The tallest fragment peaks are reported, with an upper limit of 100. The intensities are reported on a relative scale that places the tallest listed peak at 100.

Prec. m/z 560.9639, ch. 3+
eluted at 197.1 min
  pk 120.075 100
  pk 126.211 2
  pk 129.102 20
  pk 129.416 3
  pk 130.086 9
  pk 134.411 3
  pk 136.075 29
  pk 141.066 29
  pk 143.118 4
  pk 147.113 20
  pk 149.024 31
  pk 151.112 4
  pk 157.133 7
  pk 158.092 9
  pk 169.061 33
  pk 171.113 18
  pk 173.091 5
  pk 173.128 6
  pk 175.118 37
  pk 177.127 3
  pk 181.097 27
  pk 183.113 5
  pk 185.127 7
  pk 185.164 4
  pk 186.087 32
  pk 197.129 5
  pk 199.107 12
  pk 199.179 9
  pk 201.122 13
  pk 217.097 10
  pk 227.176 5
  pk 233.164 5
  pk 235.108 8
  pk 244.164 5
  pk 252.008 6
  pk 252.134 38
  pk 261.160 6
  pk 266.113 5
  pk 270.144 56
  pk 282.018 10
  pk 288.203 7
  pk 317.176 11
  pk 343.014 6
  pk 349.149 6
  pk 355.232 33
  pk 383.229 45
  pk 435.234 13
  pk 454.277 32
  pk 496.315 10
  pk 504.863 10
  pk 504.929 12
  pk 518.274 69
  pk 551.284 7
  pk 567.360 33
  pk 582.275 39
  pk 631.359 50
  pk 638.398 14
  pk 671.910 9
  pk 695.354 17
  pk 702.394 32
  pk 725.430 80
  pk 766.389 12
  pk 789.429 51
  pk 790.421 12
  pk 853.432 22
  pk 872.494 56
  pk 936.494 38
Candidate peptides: {"ANPTALLFSAIM[Oxidation]M[Oxidation]LR": "99%"}
PTMs: oxidation on M12 and oxidation on M13; Molecular formula: C74H125N19O21S2; Calculated monoisotopic mass: 1679.8739 Da; Error: -2.4 ppm; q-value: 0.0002; From protein: Isocitrate dehydrogenase [NAD] subunit, mitochondrial (A0A3Q0KUU4); Location: 293-307; Protein's organism: Schistosoma mansoni; Measured neutral mass: 1679.870 Da
Ions assigned:
158.092: a2
169.061: b2-17
175.118: y1
186.087: b2
266.113: b3-17
288.203: y2
435.234: y3
518.274: y4-64
551.284: b6-17
582.275: y4
631.359: y5-64
695.354: y5
702.394: y6-64
766.389: y6
789.429: y7-64
853.432: y7
936.494: y8-64

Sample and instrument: Organism(s): Schistosoma mansoni. Recorded for this sample: material: male head; time: adult, 45 days after mouse infection; sex: male. The protease here was trypsin.